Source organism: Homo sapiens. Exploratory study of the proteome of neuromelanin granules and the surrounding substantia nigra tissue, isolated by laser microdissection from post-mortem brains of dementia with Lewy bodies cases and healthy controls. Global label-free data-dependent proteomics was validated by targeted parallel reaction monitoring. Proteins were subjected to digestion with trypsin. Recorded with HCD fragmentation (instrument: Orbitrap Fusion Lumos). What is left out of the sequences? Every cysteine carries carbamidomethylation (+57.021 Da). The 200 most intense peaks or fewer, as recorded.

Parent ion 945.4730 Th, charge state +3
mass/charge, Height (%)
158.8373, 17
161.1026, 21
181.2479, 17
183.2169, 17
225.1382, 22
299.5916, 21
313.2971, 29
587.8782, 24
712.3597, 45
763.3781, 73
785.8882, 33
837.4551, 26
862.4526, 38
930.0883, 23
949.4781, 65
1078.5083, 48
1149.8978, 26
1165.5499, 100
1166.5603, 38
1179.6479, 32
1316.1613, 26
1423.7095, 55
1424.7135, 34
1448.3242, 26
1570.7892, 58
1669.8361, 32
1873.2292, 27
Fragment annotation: no ion series assigned
Interpretation: unassigned